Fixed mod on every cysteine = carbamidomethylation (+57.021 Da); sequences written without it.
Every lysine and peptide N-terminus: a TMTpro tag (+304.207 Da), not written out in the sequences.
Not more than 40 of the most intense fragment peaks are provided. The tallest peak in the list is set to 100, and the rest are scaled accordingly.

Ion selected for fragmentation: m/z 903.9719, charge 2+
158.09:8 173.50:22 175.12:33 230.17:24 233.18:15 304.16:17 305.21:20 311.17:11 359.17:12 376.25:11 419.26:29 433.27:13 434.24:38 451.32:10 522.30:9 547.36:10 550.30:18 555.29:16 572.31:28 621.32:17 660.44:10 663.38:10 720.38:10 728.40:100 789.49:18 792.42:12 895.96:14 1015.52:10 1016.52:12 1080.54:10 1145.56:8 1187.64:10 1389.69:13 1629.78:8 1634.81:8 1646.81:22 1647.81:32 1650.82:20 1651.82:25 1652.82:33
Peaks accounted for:
175.12,y1 +R
572.31,y5
728.40,y7 +GV
1015.52,y10 +TAD
419.26,b1 +N
550.30,b2 +M
663.38,b3 +L
792.42,b4 +E
158.09,y1-NH3
359.17,y3-NH3
555.29,y5-NH3
522.30,a2
311.17,internal PVN
305.21,whole tag
1016.52,y10 M+1
Assignment: NMLETADGVPVNSR (99%)
Formula: C69[13C]7H128N20[15N]2O26S
Monoisotopic mass: 1805.9266 Da
Error: +1.4 ppm
Matched intensity: 44%
Backbone bonds with an ion: 7 of 13
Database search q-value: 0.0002
Stretches of unproven order: T5-D7, G8-V9, P10-S13

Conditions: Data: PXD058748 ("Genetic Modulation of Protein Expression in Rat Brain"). Source organism: Rattus norvegicus. Experimental condition: material: whole brain. Digestion protease: trypsin. Acquisition details: instrument Orbitrap Fusion, fragmentation HCD.